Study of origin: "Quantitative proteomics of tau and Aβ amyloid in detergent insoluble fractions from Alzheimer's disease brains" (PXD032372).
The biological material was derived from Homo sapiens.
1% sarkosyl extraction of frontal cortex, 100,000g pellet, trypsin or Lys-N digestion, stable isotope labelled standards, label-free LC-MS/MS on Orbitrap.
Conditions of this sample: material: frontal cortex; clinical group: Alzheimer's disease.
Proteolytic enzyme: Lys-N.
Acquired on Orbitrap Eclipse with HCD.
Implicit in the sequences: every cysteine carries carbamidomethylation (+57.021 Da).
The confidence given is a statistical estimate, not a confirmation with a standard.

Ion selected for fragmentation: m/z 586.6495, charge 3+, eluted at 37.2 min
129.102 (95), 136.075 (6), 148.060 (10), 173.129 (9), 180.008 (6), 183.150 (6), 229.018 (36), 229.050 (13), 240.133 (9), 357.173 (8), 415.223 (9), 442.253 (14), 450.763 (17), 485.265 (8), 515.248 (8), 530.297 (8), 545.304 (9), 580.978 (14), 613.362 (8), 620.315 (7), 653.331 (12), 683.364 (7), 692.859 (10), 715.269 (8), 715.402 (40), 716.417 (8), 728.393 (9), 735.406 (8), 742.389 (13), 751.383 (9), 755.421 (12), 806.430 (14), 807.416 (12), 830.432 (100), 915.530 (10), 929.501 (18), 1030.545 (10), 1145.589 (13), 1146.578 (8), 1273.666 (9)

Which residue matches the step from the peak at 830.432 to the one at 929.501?
Here the gap is 99.069, a match for valine (V) with its residue mass of 99.068.

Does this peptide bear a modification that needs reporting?
No modification to report.

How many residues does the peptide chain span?
15 residues in total.

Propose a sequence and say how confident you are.
KQEVKDTVDGQRILE
Estimated confidence: secure

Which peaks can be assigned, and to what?
148.060 y1; 240.133 b2-17; 357.173 internal QEV; 415.223 b7^2; 485.265 b4; 580.978 p-17^3; 613.362 b5; 692.859 b12^2; 715.402 y6; 728.393 b6; 742.389 y13-18^2; 751.383 y13^2; 830.432 y7; 929.501 y8; 1030.545 y9; 1145.589 y10; 1273.666 y11